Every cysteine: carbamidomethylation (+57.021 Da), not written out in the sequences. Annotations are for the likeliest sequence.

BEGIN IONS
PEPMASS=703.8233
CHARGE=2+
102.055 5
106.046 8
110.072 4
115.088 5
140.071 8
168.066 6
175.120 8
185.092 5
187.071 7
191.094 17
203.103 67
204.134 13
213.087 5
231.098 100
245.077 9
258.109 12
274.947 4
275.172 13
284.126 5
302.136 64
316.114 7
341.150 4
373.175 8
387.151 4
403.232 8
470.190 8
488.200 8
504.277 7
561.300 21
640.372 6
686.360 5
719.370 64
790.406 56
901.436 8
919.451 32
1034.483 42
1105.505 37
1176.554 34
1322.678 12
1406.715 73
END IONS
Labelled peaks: 102.055 imm. E, 187.071 int AD, 203.103 a2+, 204.134 y2+, 213.087 b2-H2O+, 231.098 b2+, 245.077 int DE, 258.109 int AAD, 275.172 y3+, 284.126 b3-H2O+, 302.136 b3+, 316.114 int ADE, 373.175 b4+, 387.151 int EAAD, 403.232 y4+, 470.190 b5-H2O+, 488.200 b5+, 504.277 y5+, 561.300 y6+, 719.370 y8+, 790.406 y9+, 901.436 y10-H2O+, 919.451 y10+, 1034.483 y11+, 1105.505 y12+, 1176.554 y13+
Putative peptide: TEAADEAGTGTQAGK - 99%
Monoisotopic mass: 1405.6321 Da
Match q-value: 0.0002
Organism: Streptomyces rimosus
Measured neutral mass: 1405.632 Da
Order taken from the database: T1-E2, G8-T9, G14-K15

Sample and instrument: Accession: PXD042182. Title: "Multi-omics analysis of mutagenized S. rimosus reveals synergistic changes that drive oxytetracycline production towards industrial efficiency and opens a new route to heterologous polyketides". The sample was obtained from Streptomyces rimosus subsp. rimosus. Experimental condition: material: cells. The proteins had been digested by trypsin. Instrument = Q Exactive HF. Charge deconvolution was applied to those fragments whose charge was readable.